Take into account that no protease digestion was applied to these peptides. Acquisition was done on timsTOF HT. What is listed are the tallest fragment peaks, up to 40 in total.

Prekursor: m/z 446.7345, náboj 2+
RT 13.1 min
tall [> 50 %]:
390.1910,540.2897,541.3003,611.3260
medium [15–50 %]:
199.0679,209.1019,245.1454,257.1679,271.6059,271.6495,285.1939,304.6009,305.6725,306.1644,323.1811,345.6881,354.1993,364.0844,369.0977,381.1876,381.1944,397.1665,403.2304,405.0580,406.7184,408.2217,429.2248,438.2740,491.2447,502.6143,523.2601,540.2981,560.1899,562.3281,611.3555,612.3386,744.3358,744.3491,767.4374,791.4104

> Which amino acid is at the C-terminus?
L/I, that is, leucine or isoleucine.

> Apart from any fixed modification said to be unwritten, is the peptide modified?
Yes, namely cyclisation to pyroglutamate on the N-terminus.

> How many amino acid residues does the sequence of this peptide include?
It contains 8 residues.

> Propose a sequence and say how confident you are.
[-17.0265]-QGIAHRDL
Chance of being right: 0.98
Other contenders: none

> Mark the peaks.
- 611.33: y5
- 540.29: y4
- 381.19: b7++
- 306.16: y5++
- 523.26: y4-NH3
- 354.20: y6-NH3++
- 403.23: y3
- 744.34: b7-NH3

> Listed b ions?
b7.

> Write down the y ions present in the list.
y3, y4 and y5.

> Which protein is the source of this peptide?
Serine/threonine-protein kinase PINK1, mitochondrial (Pink1, Q99MQ3), residues 355 to 362.

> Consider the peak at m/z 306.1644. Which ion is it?
The signal at m/z 306.1644 is annotated y5++: the last 5 residues (AHRDL), charge 2+.